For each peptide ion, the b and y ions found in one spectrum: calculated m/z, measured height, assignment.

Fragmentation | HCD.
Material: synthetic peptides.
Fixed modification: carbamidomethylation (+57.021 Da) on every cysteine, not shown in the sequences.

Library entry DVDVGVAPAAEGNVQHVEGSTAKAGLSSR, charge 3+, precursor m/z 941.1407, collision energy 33
175.119, 9 y1 / 215.103, 56 b2 / 262.151, 4 y2 / 330.130, 100 b3 / 349.183, 8 y3 / 429.198, 11 b4 / 462.267, 3 y4 / 486.219, 50 b5
489.272, 5 y10 2+ / 519.289, 14 y5 / 582.304, 2 y12 2+ / 585.288, 19 b6 / 590.326, 21 y6 / 656.325, 11 b7 / 700.368, 7 y14 2+ / 718.421, 10 y7
764.397, 6 y15 2+ / 789.458, 8 y8 / 890.505, 6 y9 / 899.464, 14 y18 2+ / 963.985, 9 y19 2+ / 977.537, 5 y10 / 999.504, 10 y20 2+ / 1034.559, 20 y11
1035.022, 8 y21 2+ / 1083.549, 80 y22 2+ / 1119.067, 37 y23 2+ / 1163.601, 24 y12 / 1197.112, 15 y25 2+ / 1262.670, 16 y13 / 1399.729, 20 y14 / 1527.787, 11 y15

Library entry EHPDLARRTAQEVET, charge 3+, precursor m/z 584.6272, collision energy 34
120.066, 13 y1 / 267.109, 35 b2 / 348.177, 1 y3 / 364.162, 1 b3 / 479.188, 1 b4 / 488.260, 1 b8 2+ / 538.783, 1 b9 2+ / 545.286, 1 y9 2+
574.302, 1 b10 2+ / 580.805, 1 y10 2+ / 637.347, 21 y11 2+ / 638.331, 6 b11 2+ / 694.860, 7 y12 2+ / 702.853, 14 b12 2+ / 743.386, 100 y13 2+ / 752.387, 5 b13 2+
811.916, 1 y14 2+ / 816.908, 7 b14 2+ / 933.464, 1 y8

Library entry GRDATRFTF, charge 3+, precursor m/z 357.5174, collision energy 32
166.086, 88 y1 / 214.130, 14 b2 / 329.175, 100 b6 2+ / 400.194, 14 b4 / 402.709, 12 b7 2+ / 453.233, 6 b8 2+ / 501.242, 20 b5 / 570.303, 12 y4

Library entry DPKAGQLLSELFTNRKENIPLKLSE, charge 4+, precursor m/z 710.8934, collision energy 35
148.060, 36 y1 / 213.087, 18 b2 / 235.092, 66 y2 / 295.181, 2 y5 2+ / 299.153, 15 b6 2+ / 341.182, 18 b3 / 343.708, 43 y6 2+ / 348.177, 11 y3
355.695, 34 b7 2+ / 400.250, 2 y7 2+ / 412.237, 26 b8 2+ / 455.753, 15 b9 2+ / 469.241, 4 b5 / 476.271, 37 y4 / 514.626, 4 y13 3+ / 520.275, 8 b10 2+
563.649, 14 y14 3+ / 576.817, 4 b11 2+ / 589.356, 9 y5 / 597.299, 58 b6 / 600.332, 2 b16 3+ / 601.344, 18 y15 3+ / 643.346, 9 b17 3+ / 644.358, 9 y16 3+
663.891, 5 y11 2+ / 673.369, 26 y17 3+ / 686.408, 100 y6 / 700.875, 2 b13 2+ / 710.383, 83 b7 / 719.055, 2 b19 3+ / 720.912, 9 y12 2+ / 748.758, 3 y19 3+
771.436, 41 y13 2+ / 791.444, 2 y20 3+ / 799.492, 5 y7 / 810.451, 7 y21 3+ / 823.467, 12 b8 / 834.130, 15 y22 3+ / 844.970, 62 y14 2+ / 869.494, 2 b23 3+
876.829, 7 y23 3+ / 901.512, 31 y15 2+ / 910.499, 4 b9 / 913.535, 3 y8 / 964.515, 4 b17 2+ / 966.033, 19 y16 2+ / 1009.549, 62 y17 2+ / 1039.542, 7 b10
1042.578, 2 y9 / 1066.092, 15 y18 2+ / 1122.634, 3 y19 2+

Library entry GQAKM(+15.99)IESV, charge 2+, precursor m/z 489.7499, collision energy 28
118.086, 33 y1 / 186.087, 45 b2 / 205.118, 100 y2 / 257.124, 10 b3 / 266.631, 3 b5 2+ / 323.173, 3 b6 2+ / 334.161, 4 y3 / 385.219, 5 b4
387.694, 8 b7 2+ / 431.210, 8 b8 2+ / 532.255, 15 b5 / 594.280, 1 y5 / 645.339, 31 b6 / 722.375, 13 y6 / 774.381, 56 b7 / 793.412, 33 y7
861.413, 16 b8